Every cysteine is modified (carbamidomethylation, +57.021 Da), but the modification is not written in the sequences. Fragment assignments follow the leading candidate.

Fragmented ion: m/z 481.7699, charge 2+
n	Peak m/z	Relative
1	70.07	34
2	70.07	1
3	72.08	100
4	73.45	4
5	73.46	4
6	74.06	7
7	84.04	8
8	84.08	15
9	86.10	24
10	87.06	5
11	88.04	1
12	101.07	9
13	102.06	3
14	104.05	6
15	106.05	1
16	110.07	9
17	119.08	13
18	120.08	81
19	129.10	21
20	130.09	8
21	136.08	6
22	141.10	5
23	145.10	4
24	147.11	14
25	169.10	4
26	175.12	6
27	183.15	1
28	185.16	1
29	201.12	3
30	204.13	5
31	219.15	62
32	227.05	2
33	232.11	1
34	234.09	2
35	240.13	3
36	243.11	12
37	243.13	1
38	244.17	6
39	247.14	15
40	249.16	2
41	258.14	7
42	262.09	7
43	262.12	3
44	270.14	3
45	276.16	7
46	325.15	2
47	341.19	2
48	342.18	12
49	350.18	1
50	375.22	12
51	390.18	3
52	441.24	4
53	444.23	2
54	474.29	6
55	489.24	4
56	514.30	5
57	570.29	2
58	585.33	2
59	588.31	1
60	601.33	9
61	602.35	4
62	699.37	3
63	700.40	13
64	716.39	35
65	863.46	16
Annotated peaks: 72.08 -> Imm-V; 84.04 -> Imm-E-H2O; 84.08 -> Imm-K-NH3; 87.06 -> Imm-N; 101.07 -> Imm-Q; 102.06 -> Imm-E; 120.08 -> Imm-F; 129.10 -> y1-H2O; 130.09 -> y1-NH3; 147.11 -> y1; 219.15 -> a2; 243.11 -> internal-NQ; 247.14 -> b2; 258.14 -> y2-H2O; 262.12 -> internal-FN; 276.16 -> y2; 342.18 -> internal-NQV; 375.22 -> y3; 390.18 -> internal-FNQ; 441.24 -> internal-NQVV; 474.29 -> y4; 489.24 -> b4; 585.33 -> y5-NH3; 588.31 -> b5; 602.35 -> y5; 699.37 -> y6-NH3; 716.39 -> y6; 863.46 -> y7
Possible sequences: {"VFNQVVEK": "99%"}
Modified residues: none
Elemental formula: C44H71N11O13
Monoisotopic mass: 961.5233 Da
Precursor error: +2.0 ppm
Share of listed intensity explained: 70%
Backbone bonds with an ion: 7 of 7
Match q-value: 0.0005
Source protein: 26S proteasome regulatory subunit RPN3 (NEMVEDRAFT_v1g233482, A7SQQ7)
Location: 336-343
Measured neutral mass: 961.525 Da
Residues whose order the peaks leave open: none

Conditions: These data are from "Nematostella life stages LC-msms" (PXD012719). The specimen is from Nematostella vectensis. The proteins were cleaved with trypsin. Acquired on Q Exactive. Multiply charged fragments may be listed at their singly charged m/z, since the data were charge-deconvoluted.